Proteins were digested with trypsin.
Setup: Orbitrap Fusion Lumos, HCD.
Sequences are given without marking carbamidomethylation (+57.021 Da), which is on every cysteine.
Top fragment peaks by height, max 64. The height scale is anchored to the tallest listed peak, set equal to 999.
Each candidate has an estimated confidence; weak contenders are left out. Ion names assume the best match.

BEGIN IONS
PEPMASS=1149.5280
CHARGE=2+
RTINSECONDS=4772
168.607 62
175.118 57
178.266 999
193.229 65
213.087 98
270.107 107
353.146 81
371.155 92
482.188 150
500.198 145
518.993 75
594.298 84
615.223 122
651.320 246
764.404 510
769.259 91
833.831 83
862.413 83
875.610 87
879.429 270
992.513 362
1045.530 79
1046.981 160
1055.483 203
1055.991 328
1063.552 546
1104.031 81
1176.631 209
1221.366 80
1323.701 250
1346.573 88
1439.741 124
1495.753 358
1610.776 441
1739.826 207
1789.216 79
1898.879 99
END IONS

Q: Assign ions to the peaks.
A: 1063.552 = y10, 764.404 = y7, 1610.776 = y15, 992.513 = y9, 1495.753 = y14, 1055.991 = y20^2 isotope, 879.429 = y8, 1323.701 = y12, 651.320 = y6, 1176.631 = y11, 1739.826 = y16, 1055.483 = y20^2, 1046.981 = y20-NH3^2, 500.198 = PDGTE internal, 615.223 = PDGTEN[Deamidated] internal, 270.107 = PDG internal, 213.087 = PD internal, 371.155 = TPDG internal, 594.298 = y5, 1045.530 = y10-H2O, 175.118 = y1

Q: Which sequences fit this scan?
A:
1. STPDGTEN[Deamidated]GDFLALDLGGTNFR [0.99]